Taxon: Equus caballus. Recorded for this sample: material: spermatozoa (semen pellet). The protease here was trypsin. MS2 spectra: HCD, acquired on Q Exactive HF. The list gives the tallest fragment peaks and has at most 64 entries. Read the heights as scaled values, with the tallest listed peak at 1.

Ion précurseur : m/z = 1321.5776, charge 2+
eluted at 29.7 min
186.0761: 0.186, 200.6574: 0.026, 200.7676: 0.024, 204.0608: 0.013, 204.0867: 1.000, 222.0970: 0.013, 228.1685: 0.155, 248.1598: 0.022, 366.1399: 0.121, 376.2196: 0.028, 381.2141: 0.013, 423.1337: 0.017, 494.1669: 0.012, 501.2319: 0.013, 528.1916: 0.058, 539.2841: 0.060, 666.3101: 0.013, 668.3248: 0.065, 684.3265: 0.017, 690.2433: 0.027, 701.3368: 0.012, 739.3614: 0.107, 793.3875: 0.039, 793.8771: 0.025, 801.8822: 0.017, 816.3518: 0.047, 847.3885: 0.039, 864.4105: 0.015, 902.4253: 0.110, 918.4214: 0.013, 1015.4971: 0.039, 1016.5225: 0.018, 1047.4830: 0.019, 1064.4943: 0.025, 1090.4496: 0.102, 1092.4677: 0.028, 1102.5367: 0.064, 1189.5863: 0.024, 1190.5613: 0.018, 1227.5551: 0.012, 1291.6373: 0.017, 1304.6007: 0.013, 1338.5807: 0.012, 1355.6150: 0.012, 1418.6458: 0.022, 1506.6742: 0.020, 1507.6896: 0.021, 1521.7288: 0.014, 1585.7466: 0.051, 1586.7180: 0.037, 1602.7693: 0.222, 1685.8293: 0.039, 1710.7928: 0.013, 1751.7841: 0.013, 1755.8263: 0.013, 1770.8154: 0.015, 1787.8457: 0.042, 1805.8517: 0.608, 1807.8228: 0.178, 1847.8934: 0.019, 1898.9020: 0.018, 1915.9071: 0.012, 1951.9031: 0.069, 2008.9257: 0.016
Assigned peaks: 248.16 (y2 +TK) | 376.22 (y3 +Q) | 539.28 (y4 +Y) | 668.32 (y5 +E) | 739.36 (y6 +A) | 902.43 (y7 +Y) | 1102.54 (y9 +SL) | 1189.59 (y10 +S) | 1418.65 (y12 +DN) | 501.23 (b5) | 864.41 (b8 +SLY) | 1064.49 (b10 +AE) | 1227.56 (b11 +Y) | 1355.62 (b12 +Q) | 684.33 (b7-NH3) | 847.39 (b8-NH3) | 918.42 (b9-NH3) | 1338.58 (b12-NH3) | 186.08 (ox HexNAc-H2O) | 204.09 (ox HexNAc) | 366.14 (ox HexHexNAc) | 528.19 (ox Hex2HexNAc) | 801.88 (Y0 2+) | 1602.77 (Y0) | 1805.85 (Y1) | 1951.90 (Y1+Fuc) | 2008.93 (Y2)
Best candidate: ALDN(+1038.38)SSLYAEYQTK selected as M+1
ID confidence: fairly confident, 90%
Mods: an N-glycan of composition HexNAc2Hex3Fuc1 on N4